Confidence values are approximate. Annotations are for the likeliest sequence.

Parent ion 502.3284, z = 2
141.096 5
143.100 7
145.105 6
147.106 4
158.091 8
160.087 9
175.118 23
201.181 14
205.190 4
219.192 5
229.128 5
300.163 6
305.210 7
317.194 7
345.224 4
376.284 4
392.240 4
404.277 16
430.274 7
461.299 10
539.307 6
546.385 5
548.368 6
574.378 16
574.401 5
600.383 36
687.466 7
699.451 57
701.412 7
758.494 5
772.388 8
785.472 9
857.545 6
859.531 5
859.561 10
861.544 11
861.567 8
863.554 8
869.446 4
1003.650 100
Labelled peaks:
| m/z | ion |
|---|---|
| 175.118 | y1 +R |
| 317.194 | y3 +AA |
| 430.274 | y4 +I |
| 600.383 | y6 +GL |
| 404.277 | b1 +(itraq8)-V |
| 461.299 | b2 +G |
| 574.378 | b3 +L |
| 687.466 | b4 +I |
| 758.494 | b5 +A |
| 158.091 | y1-NH3 |
| 229.128 | y2-NH3 |
| 300.163 | y3-NH3 |
| 376.284 | a1 |
| 546.385 | a3 |
| 1003.650 | precursor |
| 305.210 | tag ion |
Top candidate: (itraq8)-VGLIAAR
Posterior probability: 0.99
PTMs: an iTRAQ 8-plex tag on the N-terminus
Monoisotopic mass: 1002.6493 Da
Precursor error: -7.0 ppm
Backbone bonds with an ion: 6 of 6
Residues the ladder does not order: none

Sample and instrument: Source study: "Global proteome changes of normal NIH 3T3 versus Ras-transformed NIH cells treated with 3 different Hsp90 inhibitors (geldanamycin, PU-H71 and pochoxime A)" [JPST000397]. The sample was taken from Mus musculus. Sample conditions: material: cultured fibroblast cells; time: 24 h treatment; medium: DMEM with 10% fetal bovine serum; mixed in run: normal NIH-3T3 and Ras-transformed NIH-3T3 cells treated with vehicle (DMSO), geldanamycin, PU-H71 or pochoxime A. The protease used was trypsin. The measurements were made on TripleTOF 5600.